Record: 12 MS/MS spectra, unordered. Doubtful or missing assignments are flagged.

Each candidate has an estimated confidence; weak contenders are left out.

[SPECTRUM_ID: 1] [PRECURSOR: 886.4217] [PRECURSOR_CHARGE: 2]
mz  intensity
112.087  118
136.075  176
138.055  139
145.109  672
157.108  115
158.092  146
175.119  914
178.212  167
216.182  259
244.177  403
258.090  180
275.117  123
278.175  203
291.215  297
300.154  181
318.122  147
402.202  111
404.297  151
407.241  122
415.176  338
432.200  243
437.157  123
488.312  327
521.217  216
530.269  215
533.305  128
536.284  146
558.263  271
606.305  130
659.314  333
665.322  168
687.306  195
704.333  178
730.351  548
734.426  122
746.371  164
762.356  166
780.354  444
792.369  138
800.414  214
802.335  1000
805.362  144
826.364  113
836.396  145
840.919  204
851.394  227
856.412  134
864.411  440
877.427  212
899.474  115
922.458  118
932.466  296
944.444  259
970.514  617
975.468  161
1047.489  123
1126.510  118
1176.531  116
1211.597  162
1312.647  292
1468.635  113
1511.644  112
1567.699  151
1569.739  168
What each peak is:
802.335	b5
175.119	y1
145.109	tag ion
970.514	y9
244.177	b1
415.176	y3-NH3
659.314	a4
558.263	b3
216.182	a1
432.200	y3
530.269	a3
800.414	y7
877.427	precursor-H2O 2+
687.306	b4
136.075	imm Y
318.122	y2-NH3
158.092	y1-NH3
407.241	b2
1126.510	b9
112.087	imm R-NH3
157.108	y1-H2O
899.474	y8
1511.644	y13-NH3
Plausible peptides:
  [+144.1021]-VYEEDAVPGLTPC[+57.0215]R, carrying a sodium ion in place of a proton (+21.982 Da) at an undetermined site - 0.90
Species: Mus musculus

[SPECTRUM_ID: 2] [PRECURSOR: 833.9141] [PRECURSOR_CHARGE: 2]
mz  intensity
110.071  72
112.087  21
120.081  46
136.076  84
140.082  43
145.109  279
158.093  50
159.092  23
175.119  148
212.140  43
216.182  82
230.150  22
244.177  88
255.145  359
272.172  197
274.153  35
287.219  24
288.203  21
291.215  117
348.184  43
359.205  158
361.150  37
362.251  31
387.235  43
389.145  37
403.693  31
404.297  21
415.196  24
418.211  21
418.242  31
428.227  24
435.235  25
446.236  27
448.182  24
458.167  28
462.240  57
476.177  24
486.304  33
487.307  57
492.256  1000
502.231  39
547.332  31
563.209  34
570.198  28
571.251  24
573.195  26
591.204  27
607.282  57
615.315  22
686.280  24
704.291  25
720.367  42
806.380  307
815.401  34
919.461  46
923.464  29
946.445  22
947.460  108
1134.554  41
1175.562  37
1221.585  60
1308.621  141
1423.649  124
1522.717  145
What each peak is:
492.256	y4
255.145	y2-NH3
145.109	tag ion
272.172	y2
359.205	b2
175.119	y1
1308.621	y12
1423.649	y13
947.460	b8
244.177	b1
136.076	imm Y
216.182	a1
1221.585	y11
607.282	y5
158.093	y1-NH3
919.461	a8
120.081	imm F
720.367	y6
1134.554	y10
1175.562	b10
389.145	int(SN[-17.0265]GF)
418.242	a3
446.236	b3
435.235	y3
428.227	b3-H2O
415.196	int(N[-17.0265]GFL)
418.211	y3-NH3
112.087	imm R-NH3
Plausible peptides:
  [+144.1021]-VDSSN[-17.0265]GFLIDGYPR - 0.70

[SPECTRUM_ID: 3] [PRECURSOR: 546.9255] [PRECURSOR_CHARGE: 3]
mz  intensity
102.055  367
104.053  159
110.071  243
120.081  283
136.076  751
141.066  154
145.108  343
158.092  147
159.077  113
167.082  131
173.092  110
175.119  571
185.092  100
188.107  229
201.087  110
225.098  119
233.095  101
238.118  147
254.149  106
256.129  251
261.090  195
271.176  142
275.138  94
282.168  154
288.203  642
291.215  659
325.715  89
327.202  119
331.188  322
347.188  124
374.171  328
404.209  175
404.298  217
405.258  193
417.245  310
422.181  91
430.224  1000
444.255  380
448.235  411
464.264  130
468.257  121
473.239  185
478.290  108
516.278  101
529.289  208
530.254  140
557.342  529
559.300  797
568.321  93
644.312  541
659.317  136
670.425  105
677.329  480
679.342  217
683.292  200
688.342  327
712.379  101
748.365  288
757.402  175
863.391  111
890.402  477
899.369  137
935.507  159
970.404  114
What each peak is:
559.300	b3
288.203	y2
175.119	y1
677.329	y5
890.402	b6
102.055	imm E
145.108	tag ion
688.342	b4
331.188	b1
417.245	y3
748.365	y6
104.053	imm M
158.092	y1-NH3
271.176	y2-NH3
659.317	y5-H2O
863.391	y7
Plausible peptides:
  [+144.1021]-WLDESDAEMELR picked at isotope +1 - 0.99
Species: Mus musculus

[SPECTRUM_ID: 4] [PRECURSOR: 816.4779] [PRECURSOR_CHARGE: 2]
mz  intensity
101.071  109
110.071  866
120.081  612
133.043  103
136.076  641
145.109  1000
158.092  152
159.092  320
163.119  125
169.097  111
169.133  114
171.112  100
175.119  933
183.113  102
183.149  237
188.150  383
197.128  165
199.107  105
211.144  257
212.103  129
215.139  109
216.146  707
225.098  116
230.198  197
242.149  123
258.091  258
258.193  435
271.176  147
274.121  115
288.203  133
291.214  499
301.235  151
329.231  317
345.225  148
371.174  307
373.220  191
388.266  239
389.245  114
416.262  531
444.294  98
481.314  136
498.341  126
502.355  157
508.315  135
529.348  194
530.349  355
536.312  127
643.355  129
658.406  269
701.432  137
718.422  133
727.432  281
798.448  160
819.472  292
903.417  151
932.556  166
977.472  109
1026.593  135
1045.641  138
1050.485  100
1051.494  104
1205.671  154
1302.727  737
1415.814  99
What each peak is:
145.109	tag ion
175.119	y1
1302.727	y11
216.146	b1
136.076	imm Y
188.150	a1
329.231	b2
371.174	int(LPC[+57.0215])
819.472	y7
932.556	y8
1205.671	y10
158.092	y1-NH3
301.235	a2
271.176	y2-NH3
1045.641	y9
481.314	y4-NH3
718.422	y6
288.203	y2
643.355	y11-NH3 2+
498.341	y4
133.043	imm C(cam)
1415.814	y12
Plausible peptides:
  [+144.1021]-ALPC[+57.0215]LITGYPILR picked at isotope +1 - 0.99
Species: Mus musculus

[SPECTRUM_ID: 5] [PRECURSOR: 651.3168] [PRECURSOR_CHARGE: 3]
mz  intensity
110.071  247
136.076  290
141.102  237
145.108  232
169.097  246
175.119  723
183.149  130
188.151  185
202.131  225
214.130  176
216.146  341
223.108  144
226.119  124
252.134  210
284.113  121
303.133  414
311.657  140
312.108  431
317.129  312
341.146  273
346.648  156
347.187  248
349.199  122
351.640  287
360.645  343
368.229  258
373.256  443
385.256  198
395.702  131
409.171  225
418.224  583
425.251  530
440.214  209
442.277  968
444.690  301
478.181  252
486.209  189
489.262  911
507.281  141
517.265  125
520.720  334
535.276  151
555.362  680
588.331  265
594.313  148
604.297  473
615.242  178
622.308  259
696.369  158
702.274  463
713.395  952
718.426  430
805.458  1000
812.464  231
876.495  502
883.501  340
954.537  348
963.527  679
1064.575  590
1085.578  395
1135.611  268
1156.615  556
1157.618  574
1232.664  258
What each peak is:
805.458	y7
442.277	y4
175.119	y1
555.362	y5
963.527	y9
1064.575	y10
425.251	y4-NH3
876.495	y8
702.274	b5-H2O
312.108	b1
718.426	y6
360.645	b5 2+
317.129	b4 2+
444.690	b7 2+
136.076	imm Y
351.640	b5-H2O 2+
1135.611	y11
622.308	b5-H3PO4
1232.664	y12
368.229	y3-NH3
478.181	b3-H2O
110.071	imm H
169.097	int(PA)
141.102	int(PA-CO)
145.108	tag ion
409.171	b6 2+
385.256	y3
486.209	b8-H2O 2+
615.242	b4-H2O
535.276	b4-H3PO4
311.657	b5-H3PO4 2+
395.702	b7-H3PO4 2+
284.113	a1
Plausible peptides:
  [+144.1021]-S[+79.9663]PSHSPATSASYIGPIR - 0.99
Species: Mus musculus

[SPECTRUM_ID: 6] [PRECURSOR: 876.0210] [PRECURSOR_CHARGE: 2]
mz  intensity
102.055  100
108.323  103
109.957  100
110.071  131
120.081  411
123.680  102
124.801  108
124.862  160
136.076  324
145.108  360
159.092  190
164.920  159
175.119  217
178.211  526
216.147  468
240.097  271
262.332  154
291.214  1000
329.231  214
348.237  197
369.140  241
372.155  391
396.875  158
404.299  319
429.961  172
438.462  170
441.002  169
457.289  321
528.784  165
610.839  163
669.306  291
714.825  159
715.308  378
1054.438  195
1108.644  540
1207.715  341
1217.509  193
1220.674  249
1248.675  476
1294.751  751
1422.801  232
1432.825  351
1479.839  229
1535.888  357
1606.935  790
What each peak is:
291.214	y1
1294.751	y11
1108.644	y9
1248.675	b11
216.147	b1
145.108	tag ion
1535.888	y13
1207.715	y10
457.289	b3
404.299	y2
1220.674	a11
1422.801	y12
329.231	b2
Plausible peptides:
  [+144.1021]-ALQSVGQIVGEVLK[+144.1021] with a sodium ion in place of a proton (+21.982 Da) (unlocalised) - 0.90
Species: Mus musculus

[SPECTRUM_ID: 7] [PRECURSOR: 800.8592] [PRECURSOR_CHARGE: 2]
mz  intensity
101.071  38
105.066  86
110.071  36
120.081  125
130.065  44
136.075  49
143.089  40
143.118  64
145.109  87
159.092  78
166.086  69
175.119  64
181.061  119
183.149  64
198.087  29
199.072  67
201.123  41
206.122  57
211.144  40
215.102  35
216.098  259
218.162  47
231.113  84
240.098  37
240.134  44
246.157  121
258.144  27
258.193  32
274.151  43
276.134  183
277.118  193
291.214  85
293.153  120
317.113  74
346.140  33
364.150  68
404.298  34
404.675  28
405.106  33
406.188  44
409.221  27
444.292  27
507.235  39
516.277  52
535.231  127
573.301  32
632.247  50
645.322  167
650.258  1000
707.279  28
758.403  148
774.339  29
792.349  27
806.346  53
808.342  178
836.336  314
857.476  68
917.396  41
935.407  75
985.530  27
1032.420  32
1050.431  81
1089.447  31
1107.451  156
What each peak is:
650.258	b4
836.336	b5
216.098	int(SQ)
277.118	y2-NH3
276.134	y2-H2O
808.342	a5
1107.451	b8
535.231	b3
120.081	imm F
246.157	b1
145.109	tag ion
1050.431	b7
159.092	imm W
935.407	b6
166.086	y1
364.150	y3-NH3
632.247	b4-H2O
218.162	a1
406.188	b2
240.134	int(GIS-H2O)
917.396	b6-H2O
201.123	int(IS)
507.235	a3
101.071	imm Q
215.102	int(VD)
405.106	int(C[+57.0215]ED)
1032.420	b7-H2O
1089.447	b8-H2O
198.087	int(SQ-H2O)
258.144	int(GIS)
792.349	precursor-NH3 2+
Plausible peptides:
  [+144.1021]-TC[+57.0215]EDWVDGISQF - 0.99
Species: Mus musculus

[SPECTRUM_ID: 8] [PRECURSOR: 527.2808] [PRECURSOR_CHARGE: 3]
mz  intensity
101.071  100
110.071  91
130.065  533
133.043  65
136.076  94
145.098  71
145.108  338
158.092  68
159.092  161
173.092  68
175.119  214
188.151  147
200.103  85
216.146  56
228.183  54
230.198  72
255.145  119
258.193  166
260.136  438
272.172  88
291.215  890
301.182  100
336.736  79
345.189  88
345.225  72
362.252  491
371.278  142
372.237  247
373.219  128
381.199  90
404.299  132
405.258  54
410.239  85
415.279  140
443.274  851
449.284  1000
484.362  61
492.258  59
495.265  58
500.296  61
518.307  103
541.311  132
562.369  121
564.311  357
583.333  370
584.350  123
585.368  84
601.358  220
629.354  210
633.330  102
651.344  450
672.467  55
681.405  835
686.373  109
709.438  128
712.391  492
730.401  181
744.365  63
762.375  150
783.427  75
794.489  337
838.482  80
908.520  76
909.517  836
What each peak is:
449.284	y3
291.215	y1
443.274	b3
712.391	b5-H2O
362.252	y2
651.344	y5
564.311	y4
145.108	tag ion
372.237	b2
601.358	a4
629.354	b4
730.401	b5
258.193	b1
159.092	imm W
762.375	y6-NH3
415.279	a3
633.330	y5-H2O
101.071	imm Q
381.199	y6-H2O 2+
200.103	int(AQ)
783.427	b6-H2O
345.225	y2-NH3
230.198	a1
145.098	int(TA-CO)
173.092	int(TA)
Plausible peptides:
  [+144.1021]-INAWTAQSN[+0.9840]SAK[+144.1021] - 0.99
Species: Mus musculus

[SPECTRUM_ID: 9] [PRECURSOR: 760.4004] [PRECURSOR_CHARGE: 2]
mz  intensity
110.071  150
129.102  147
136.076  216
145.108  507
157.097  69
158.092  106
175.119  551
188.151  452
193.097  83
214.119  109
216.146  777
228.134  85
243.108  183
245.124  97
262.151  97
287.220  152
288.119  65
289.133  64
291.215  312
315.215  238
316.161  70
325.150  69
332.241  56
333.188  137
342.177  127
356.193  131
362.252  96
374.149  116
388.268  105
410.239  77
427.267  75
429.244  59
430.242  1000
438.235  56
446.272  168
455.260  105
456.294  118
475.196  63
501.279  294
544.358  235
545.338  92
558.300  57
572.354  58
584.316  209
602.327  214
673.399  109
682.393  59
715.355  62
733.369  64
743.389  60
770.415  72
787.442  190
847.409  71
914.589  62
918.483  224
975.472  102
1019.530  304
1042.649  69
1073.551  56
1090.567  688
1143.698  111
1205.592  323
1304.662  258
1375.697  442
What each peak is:
430.242	b3
216.146	b1
1090.567	y10
175.119	y1
145.108	tag ion
188.151	a1
1205.592	y11
1019.530	y9
501.279	b4
1304.662	y12
315.215	b2
918.483	y8
602.327	b5
584.316	b5-H2O
787.442	y7
243.108	int(NQ)
446.272	y4
287.220	a2
333.188	y3
342.177	int(NQV)
374.149	int(MNQ)
673.399	y6
158.092	y1-NH3
455.260	int(NQVL)
975.472	b8
262.151	y2
245.124	y2-NH3
545.338	y5
228.134	int(QV)
770.415	y7-NH3
847.409	b7
316.161	y3-NH3
288.119	int(DAT)
733.369	b6
475.196	int(TMNQ)
715.355	b6-H2O
429.244	y4-NH3
Plausible peptides:
  [+144.1021]-AVDATMNQVLASR - 0.99
Species: Mus musculus

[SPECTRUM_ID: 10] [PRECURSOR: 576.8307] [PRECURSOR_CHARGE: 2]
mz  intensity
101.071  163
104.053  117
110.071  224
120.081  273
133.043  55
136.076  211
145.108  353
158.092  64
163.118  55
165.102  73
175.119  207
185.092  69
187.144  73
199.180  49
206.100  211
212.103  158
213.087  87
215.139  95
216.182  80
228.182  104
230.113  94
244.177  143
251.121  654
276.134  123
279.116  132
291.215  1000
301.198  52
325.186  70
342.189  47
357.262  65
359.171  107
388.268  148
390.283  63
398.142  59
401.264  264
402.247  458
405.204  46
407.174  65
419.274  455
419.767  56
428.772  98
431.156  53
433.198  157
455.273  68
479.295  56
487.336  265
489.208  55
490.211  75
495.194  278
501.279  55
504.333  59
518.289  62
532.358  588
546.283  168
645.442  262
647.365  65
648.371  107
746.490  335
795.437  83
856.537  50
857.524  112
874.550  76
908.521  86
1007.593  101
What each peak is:
291.215	y1
251.121	a2
532.358	y3
402.247	y2-NH3
419.274	y2
145.108	tag ion
746.490	y5
120.081	imm F
401.264	y2-H2O
645.442	y4
101.071	imm Q
212.103	int(QT-H2O)
279.116	b2
276.134	int(FQ)
104.053	imm M
857.524	y6-NH3
428.772	y6-H2O 2+
215.139	int(TL)
230.113	int(QT)
874.550	y6
490.211	b4-H2O
187.144	int(TL-CO)
407.174	b3
856.537	y6-H2O
Plausible peptides:
  MFQTLIQK[+144.1021] - 0.99
Species: Mus musculus

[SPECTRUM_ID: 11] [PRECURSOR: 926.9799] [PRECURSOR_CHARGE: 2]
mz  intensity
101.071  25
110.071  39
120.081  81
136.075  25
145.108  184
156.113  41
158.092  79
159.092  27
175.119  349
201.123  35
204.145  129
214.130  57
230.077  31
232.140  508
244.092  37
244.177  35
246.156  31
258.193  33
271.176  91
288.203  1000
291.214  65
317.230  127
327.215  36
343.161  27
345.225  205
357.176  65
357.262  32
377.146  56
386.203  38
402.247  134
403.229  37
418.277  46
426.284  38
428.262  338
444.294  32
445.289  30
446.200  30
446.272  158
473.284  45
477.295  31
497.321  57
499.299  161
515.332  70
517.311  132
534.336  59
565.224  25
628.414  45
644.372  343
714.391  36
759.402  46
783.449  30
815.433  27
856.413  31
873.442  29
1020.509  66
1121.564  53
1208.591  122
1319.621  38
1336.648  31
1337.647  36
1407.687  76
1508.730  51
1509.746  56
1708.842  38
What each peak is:
288.203	y2
232.140	b1
175.119	y1
644.372	y5
428.262	b3-H2O
345.225	b2
145.108	tag ion
499.299	b4-H2O
446.272	b3
517.311	b4
204.145	a1
317.230	a2
1208.591	y10
271.176	y2-NH3
120.081	imm F
158.092	y1-NH3
1407.687	y12
1020.509	y8
357.176	int(DLQ)
1509.746	y13 13C
377.146	int(FND)
1121.564	y9
1508.730	y13
418.277	a3
759.402	y6
386.203	y3-NH3
1319.621	y11-NH3
403.229	y3
244.092	int(QD)
327.215	b2-H2O
714.391	b6-H2O
1337.647	y11 13C
856.413	y7-NH3
230.077	int(ND)
1336.648	y11
873.442	y7
343.161	int(NDL)
815.433	b7-H2O
101.071	imm Q
Plausible peptides:
  [+144.1021]-SITAQSTFNDLQDLR - 0.99

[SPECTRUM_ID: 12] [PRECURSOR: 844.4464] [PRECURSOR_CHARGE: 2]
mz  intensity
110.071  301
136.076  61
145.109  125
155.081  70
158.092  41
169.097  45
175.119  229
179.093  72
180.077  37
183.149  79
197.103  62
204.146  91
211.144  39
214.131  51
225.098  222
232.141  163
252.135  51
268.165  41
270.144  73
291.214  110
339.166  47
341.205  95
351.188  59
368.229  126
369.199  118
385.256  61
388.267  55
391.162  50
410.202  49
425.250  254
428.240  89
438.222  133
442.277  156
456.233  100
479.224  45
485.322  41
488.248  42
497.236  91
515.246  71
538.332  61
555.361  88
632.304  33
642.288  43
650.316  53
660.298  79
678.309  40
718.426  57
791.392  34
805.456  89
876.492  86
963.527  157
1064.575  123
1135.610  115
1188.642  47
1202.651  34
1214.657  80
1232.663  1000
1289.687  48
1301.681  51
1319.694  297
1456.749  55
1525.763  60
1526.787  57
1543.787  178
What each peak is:
1232.663	y12
110.071	imm H
1319.694	y13
425.250	y4-NH3
175.119	y1
225.098	int(HS)
232.141	b1
963.527	y9
442.277	y4
438.222	b3-H2O
368.229	y3-NH3
145.109	tag ion
1064.575	y10
369.199	b2
1135.610	y11
456.233	b3
341.205	a2
204.146	a1
805.456	y7
428.240	a3
555.361	y5
876.492	y8
1214.657	y12-H2O
183.149	int(PI-CO)
270.144	int(PAT)
515.246	int(PATSAS)
155.081	int(GP)
197.103	int(HS-CO)
538.332	y5-NH3
385.256	y3
136.076	imm Y
351.188	b2-H2O
718.426	y6
1456.749	y14
252.135	int(PAT-H2O)
1301.681	y13-H2O
169.097	int(PA)
158.092	y1-NH3
268.165	int(IGP)
211.144	int(PI)
Plausible peptides:
  [+144.1021]-SHSPATSASYIGPIR - 0.99
Species: Mus musculus

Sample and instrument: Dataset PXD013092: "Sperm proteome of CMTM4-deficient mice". The sample is from Mus musculus. Proteolysis was carried out with trypsin. Instrument | Q Exactive.